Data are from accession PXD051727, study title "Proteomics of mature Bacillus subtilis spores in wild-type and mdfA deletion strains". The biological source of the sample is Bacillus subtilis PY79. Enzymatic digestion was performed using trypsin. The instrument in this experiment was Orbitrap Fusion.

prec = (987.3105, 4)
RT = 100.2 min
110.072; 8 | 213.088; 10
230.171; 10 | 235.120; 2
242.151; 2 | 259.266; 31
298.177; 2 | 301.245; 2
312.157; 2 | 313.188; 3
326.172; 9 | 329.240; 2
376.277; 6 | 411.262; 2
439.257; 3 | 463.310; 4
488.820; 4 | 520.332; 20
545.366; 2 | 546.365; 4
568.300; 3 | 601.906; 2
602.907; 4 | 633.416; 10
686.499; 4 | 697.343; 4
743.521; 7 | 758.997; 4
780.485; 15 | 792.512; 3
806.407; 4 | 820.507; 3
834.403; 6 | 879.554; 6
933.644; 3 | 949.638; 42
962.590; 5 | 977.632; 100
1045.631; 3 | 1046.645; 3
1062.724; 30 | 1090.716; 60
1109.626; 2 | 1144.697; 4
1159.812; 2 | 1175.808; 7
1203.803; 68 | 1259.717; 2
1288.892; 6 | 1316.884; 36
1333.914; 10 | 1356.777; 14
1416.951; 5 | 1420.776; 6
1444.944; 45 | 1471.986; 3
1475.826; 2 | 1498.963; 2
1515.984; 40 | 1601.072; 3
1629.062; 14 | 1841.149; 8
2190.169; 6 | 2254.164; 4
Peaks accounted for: 110.072 (immonium H); 213.088 (internal-PD); 230.171 (whole tag); 235.120 (internal-PH); 242.151 (internal-LQ); 301.245 (a1); 312.157 (internal-PDV); 313.188 (internal-LQA); 326.172 (internal-LPD); 329.240 (b1); 376.277 (y1); 439.257 (internal-LPDI); 463.310 (y2); 520.332 (y3); 568.300 (internal-PDIIE); 633.416 (y4); 686.499 (b2); 697.343 (internal-PDIIEE); 743.521 (b3); 780.485 (y5); 879.554 (y6); 949.638 (a5); 962.590 (y7-CH4SO); 977.632 (b5); 1062.724 (a6); 1090.716 (b6); 1109.626 (y8-CH4SO); 1175.808 (a7); 1203.803 (b7); 1288.892 (a8); 1316.884 (b8); 1416.951 (a9); 1420.776 (y11-CH4SO); 1444.944 (b9); 1498.963 (b10-NH3); 1515.984 (b10); 1601.072 (a11); 1629.062 (b11); 1841.149 (b13); 2254.164 (y18-CH4SO)
Leading candidate: [TMT6plex]-VK[TMT6plex]GPHILLQALPDIIEEHPDVM[Oxidation]M[Oxidation]VFIGSK[TMT6plex] - 99%
Molecular formula: C172[13C]12H300N39[15N]3O48S2
Calculated mass: 3945.2080 Da
Protein: Spore coat protein SA (cotSA, P46915)
Protein's organism: Bacillus subtilis